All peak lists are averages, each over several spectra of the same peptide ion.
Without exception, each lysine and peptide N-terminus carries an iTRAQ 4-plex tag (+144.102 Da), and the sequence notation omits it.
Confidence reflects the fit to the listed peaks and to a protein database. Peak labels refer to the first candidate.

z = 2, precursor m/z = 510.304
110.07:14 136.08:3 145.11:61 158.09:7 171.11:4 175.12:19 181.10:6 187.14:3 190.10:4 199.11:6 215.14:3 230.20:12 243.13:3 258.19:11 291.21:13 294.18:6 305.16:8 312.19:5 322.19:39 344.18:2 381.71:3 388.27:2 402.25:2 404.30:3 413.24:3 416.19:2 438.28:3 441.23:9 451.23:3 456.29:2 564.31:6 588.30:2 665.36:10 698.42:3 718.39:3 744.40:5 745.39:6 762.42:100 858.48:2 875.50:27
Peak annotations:
175.12 y1 +R
322.19 y2 +F
451.23 y3 +E
564.31 y4 +L
665.36 y5 +T
762.42 y6 +P
381.71 y6^2+
258.19 b1 +L
456.29 b3 +PT
698.42 b5 +LE
158.09 y1-17
305.16 y2-17
744.40 y6-18
745.39 y6-17
438.28 b3-18
230.20 a1
171.11 int PT-28
181.10 int PT-18
187.14 int TL-28
199.11 int PT
215.14 int TL
243.13 int LE
294.18 int PTL-18
312.19 int PTL
344.18 int TLE
441.23 int PTLE
588.30 int PTLEF
145.11 cleaved tag
Candidate: LPTLEFR
How sure: 99%
Lower-ranked matches: none
Molecular formula: C45[13C]3H78N11[15N]O12
Monoisotopic mass: 1018.5933 Da
Stretches of unproven order: none

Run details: The sample was prepared from Plasmodium falciparum. Fragmentation: HCD.